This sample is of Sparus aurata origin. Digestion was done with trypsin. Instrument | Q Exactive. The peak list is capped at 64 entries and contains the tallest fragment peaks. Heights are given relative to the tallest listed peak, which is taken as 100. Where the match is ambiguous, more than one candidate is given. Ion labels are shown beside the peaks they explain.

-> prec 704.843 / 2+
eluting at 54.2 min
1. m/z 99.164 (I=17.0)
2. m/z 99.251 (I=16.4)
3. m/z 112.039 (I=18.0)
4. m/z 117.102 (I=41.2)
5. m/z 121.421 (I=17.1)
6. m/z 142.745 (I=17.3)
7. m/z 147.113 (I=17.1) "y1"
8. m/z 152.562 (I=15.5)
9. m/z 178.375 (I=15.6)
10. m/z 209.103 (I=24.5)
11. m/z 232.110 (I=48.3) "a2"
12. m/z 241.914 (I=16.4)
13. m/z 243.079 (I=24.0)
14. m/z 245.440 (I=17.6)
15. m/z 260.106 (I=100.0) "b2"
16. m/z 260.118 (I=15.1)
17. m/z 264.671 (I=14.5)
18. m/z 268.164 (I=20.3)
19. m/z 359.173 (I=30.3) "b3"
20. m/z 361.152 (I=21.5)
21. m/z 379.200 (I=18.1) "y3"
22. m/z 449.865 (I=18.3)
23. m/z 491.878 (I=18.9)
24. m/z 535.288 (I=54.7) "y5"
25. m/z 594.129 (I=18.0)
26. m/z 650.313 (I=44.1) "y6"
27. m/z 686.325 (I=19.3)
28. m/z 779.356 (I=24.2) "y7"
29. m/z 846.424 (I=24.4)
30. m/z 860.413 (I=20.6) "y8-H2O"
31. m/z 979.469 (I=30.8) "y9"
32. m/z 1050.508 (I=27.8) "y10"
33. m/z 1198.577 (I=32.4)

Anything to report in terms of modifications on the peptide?
Yes, the peptide has carbamidomethylation on C2 and deamidation on N8.

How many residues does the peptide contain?
13 residues.

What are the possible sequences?
#1 VC[+57.0215]VATVEN[+0.9840]GVMTK 0.99

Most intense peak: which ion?
m/z 260.106 is assigned as b2, that is, the first 2 residues (VC), charge 1+.

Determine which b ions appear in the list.
b2 and b3.

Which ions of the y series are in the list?
y1, y3, y5, y6, y7, y9 and y10.